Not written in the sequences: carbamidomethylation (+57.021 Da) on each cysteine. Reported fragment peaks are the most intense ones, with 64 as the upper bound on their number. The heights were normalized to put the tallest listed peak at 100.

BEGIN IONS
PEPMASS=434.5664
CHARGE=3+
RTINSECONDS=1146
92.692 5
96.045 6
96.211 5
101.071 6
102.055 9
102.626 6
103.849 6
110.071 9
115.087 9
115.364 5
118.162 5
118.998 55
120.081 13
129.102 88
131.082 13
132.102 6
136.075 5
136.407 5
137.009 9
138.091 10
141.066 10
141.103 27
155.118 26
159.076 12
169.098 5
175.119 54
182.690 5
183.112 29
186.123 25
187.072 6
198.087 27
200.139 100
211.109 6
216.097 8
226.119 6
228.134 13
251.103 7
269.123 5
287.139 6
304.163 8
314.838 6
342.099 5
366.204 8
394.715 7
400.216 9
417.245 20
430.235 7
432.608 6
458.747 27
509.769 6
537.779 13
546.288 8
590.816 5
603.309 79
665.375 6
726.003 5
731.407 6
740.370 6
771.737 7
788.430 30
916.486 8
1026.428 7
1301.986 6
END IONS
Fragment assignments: 175.119 y1; 304.163 y2; 417.245 y3; 546.288 y4; 603.309 y5; 731.407 y6; 366.204 y6^2; 788.430 y7; 394.715 y7^2; 430.235 y8^2; 916.486 y9; 458.747 y9^2; 537.779 y11^2; 228.134 b2; 400.216 y3-NH3; 211.109 b2-NH3; 200.139 a2; 131.082 internal-GT-CO; 141.066 internal-GT-H2O; 159.076 internal-GT; 186.123 internal-GK; 187.072 internal-GE; 198.087 internal-GTG-H2O; 216.097 internal-GTG; 102.055 Imm-E
Top candidate: NLGTGAGKGELER
How sure: secure, 99%
PTMs: none; Chemical formula: C53H92N18O20; Mass error: +2.9 ppm; Intensity explained: 54%; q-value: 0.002; Taxon: Mus musculus; Termini: one end was not made by the enzyme

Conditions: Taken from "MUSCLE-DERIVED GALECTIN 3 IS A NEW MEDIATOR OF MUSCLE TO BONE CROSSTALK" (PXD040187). The sample was prepared from Mus musculus. Proteins were cut into peptides with trypsin. The measurements were made on Q Exactive.